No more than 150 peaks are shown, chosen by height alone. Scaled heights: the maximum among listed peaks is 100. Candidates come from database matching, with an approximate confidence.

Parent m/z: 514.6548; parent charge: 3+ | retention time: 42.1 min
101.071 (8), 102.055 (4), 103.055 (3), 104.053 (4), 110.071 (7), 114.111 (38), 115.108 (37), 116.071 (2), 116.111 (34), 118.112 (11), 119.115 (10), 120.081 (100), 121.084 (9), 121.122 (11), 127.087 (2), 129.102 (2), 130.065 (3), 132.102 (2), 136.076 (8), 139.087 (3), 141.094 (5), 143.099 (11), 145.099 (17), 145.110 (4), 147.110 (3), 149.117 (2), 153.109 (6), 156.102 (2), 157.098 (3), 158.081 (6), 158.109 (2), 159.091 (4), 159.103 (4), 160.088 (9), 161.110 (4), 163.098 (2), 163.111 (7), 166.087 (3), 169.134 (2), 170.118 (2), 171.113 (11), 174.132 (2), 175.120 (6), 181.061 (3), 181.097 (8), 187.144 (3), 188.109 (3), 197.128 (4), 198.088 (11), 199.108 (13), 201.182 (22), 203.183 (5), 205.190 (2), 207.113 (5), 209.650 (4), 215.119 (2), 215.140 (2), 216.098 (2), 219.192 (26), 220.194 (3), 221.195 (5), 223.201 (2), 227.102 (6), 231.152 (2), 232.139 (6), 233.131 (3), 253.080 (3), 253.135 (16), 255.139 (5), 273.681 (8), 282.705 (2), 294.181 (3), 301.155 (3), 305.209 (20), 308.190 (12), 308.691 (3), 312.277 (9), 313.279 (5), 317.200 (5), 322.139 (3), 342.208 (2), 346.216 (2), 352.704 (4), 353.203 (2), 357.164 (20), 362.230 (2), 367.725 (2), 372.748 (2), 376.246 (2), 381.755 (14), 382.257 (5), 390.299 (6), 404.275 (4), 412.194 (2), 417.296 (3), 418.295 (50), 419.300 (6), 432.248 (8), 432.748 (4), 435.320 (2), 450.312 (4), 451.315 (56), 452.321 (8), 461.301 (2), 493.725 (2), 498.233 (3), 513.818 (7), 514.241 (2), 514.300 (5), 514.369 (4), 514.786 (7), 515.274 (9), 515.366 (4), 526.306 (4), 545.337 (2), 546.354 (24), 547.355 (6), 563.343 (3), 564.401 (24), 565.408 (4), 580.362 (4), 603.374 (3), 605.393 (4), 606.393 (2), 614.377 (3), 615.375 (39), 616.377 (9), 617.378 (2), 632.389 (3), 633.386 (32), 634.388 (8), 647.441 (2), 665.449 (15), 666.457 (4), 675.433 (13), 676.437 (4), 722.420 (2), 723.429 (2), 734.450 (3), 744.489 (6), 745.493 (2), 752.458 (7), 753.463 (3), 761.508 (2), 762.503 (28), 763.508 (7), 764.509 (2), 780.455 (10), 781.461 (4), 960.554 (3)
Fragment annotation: 451.315 = y(1) +K[iTRAQ8plex]; 564.401 = y(2) +L; 282.705 = y(2)^2+; 665.449 = y(3) +T; 762.503 = y(4) +P; 381.755 = y(4)^2+; 418.295 = b(1) +[iTRAQ8plex]-I; 546.354 = b(2) +Q; 633.386 = b(3) +S; 780.455 = b(4) +F; 647.441 = y(3)-H2O; 744.489 = y(4)-H2O; 372.748 = y(4)-H2O^2+; 615.375 = b(3)-H2O; 390.299 = a(1); 605.393 = a(3); 752.458 = a(4); 101.071 = Imm-Q; 305.209 = cleaved tag; 114.111 = tag reporter; 115.108 = tag reporter; 116.111 = tag reporter; 118.112 = tag reporter; 119.115 = tag reporter; 121.122 = tag reporter; 382.257 = y(4)^2+ M+1; 419.300 = b(1) M+1; 452.321 = y(1) M+1; 547.355 = b(2) M+1; 565.408 = y(2) M+1; 606.393 = a(3) M+1; 616.377 = b(3)-H2O M+1; 617.378 = b(3)-H2O M+2; 634.388 = b(3) M+1; 666.457 = y(3) M+1; 745.493 = y(4)-H2O M+1; 753.463 = a(4) M+1; 763.508 = y(4) M+1; 764.509 = y(4) M+2; 781.461 = b(4) M+1
Possible sequences:
- [iTRAQ8plex]-IQSFPTLK[iTRAQ8plex] (prob. 0.99)
Modifications: an iTRAQ 8-plex tag on the N-terminus and an iTRAQ 8-plex tag on K8
Formula: C58[13C]14H120N16[15N]2O18
Intensity explained: 47%
Stretches of unproven order: none

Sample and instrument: This one is from Penaeus vannamei. Recorded for this sample: material: hepatopancreas; treatment: white spot syndrome virus infection; time: 12 h post infection. Peptides were produced with trypsin as the protease. Run on Q Exactive HF.